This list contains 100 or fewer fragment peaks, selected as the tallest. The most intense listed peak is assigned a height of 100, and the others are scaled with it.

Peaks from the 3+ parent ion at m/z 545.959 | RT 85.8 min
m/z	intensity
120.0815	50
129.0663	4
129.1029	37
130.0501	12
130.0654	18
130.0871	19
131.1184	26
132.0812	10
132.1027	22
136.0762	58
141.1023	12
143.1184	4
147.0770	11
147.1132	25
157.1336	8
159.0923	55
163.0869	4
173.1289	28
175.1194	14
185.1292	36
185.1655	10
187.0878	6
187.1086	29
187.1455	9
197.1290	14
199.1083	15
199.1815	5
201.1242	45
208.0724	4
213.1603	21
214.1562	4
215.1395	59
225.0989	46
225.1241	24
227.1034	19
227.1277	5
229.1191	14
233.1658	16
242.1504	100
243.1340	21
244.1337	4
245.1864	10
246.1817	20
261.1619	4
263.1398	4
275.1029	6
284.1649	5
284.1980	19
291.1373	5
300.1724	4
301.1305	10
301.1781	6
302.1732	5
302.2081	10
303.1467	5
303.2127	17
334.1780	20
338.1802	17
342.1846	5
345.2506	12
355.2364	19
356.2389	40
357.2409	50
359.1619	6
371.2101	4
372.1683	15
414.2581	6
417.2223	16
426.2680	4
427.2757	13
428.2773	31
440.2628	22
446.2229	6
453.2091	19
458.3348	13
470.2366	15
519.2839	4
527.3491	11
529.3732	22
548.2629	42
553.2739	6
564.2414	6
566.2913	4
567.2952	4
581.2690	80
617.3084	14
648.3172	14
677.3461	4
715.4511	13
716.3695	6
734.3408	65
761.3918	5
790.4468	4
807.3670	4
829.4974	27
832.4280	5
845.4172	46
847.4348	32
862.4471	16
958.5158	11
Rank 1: SHLDQPENWALVVK [99%]
Modified residues: none
Formula: C74H114N20O22
Calculated monoisotopic mass: 1634.8417 Da
Share of listed intensity explained: 27%
Bonds covered: 11 of 13
Neutral mass: 1634.855 Da
Fragment assignments: 147.11: y1+, 246.18: y2+, 345.25: y3+, 173.13: y3++, 458.33: y4+, 529.37: y5+, 715.45: y6+, 829.50: y7+, 225.10: b2+, 338.18: b3+, 453.21: b4+, 581.27: b5+, 291.14: b5++, 807.37: b7+, 129.10: y1-H2O+, 130.09: y1-NH3+, 564.24: b5-NH3+, 553.27: a5+, 284.20: int. ALV, 371.21: int. WAL, 372.17: int. NWA, 159.09: imm. W

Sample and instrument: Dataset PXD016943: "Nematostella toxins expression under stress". The biological source of the sample is Nematostella vectensis. Three female polyps per tube frozen in liquid nitrogen, lysed in 8 M urea/400 mM ammonium bicarbonate, centrifuged, BCA assay; 10 µg protein analysed by LC-MS/MS on Q Exactive Plus, label-free quantification, technical triplicates. Conditions of this sample: material: whole polyps (3 females pooled); strain: North Carolina population; treatment: control (20 °C, normal conditions). Protein digestion was performed with trypsin. Note that fragmentation was by HCD.